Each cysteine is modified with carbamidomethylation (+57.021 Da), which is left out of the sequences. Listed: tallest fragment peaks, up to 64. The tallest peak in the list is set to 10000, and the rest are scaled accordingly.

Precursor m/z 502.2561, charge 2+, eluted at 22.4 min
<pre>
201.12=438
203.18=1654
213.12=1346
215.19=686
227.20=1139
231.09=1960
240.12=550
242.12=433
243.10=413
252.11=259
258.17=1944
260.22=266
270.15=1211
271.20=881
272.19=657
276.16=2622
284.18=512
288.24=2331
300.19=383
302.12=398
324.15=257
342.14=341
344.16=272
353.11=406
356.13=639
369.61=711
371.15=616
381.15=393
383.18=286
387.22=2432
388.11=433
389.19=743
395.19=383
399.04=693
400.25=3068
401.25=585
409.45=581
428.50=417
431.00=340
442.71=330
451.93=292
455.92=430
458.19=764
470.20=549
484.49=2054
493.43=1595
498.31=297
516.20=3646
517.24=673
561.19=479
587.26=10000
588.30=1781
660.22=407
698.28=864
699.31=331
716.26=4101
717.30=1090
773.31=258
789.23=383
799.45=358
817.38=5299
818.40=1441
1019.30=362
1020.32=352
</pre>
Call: GETEAEVIR, probability 99%
PTMs: none; Precursor mass error: -0.5 ppm; Matched intensity: 57%; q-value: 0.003; Observed mass: 1002.498 Da; Order taken from the database: G1-E2, T3-E4, I8-R9
Assigned peaks:
m/z 270.15: y2-H2O or b3-H2O
m/z 288.24: y2
m/z 387.22: y3
m/z 388.11: y3 isotope
m/z 399.04: b4-H2O
m/z 400.25: y7-H2O 2+
m/z 470.20: b5-H2O
m/z 493.43: p-H2O 2+
m/z 498.31: y4-H2O
m/z 516.20: y4
m/z 517.24: y4 isotope
m/z 587.26: y5
m/z 588.30: y5 isotope
m/z 698.28: b7-H2O
m/z 716.26: y6 or b7
m/z 799.45: y7-H2O
m/z 817.38: y7
m/z 818.40: y7 isotope

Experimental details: The specimen is from Bacillus subtilis subsp. subtilis NCIB 3610 = ATCC 6051 = DSM 10. Protein digestion was performed with trypsin. Note that fragmentation was by HCD. Fragment masses are of low resolution, good to about 0.5 m/z.